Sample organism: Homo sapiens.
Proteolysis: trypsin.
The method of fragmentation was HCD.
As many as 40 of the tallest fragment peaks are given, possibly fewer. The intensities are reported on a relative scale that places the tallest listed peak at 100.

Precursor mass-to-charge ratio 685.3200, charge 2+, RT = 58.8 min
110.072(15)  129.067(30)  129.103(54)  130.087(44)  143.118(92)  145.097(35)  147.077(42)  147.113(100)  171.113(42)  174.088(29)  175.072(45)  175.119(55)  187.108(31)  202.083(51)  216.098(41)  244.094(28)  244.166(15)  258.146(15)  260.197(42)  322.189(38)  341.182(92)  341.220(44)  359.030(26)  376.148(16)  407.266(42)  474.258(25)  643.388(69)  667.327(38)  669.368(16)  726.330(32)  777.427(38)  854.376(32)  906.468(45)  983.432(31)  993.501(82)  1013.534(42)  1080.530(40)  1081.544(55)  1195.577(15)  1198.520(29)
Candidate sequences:
1. SSN(deam)SSENQQFLK	75%
2. SSNSSENQQFLK selected as M+1	20%
The extra dalton could be deamidation or an isotope peak.
Source protein: MAP kinase-activating death domain protein (MADD, Q8WXG6); Position in protein: 935-946; Species: Homo sapiens; Observed mass: 1368.625 Da
Matched peaks (top candidate): 129.10 [y1-H2O], 130.09 [y1-NH3], 147.08 [a2], 147.11 [y1], 175.07 [b2], 260.20 [y2], 407.27 [y3], 777.43 [y6], 906.47 [y7], 993.50 [y8], 1080.53 [y9]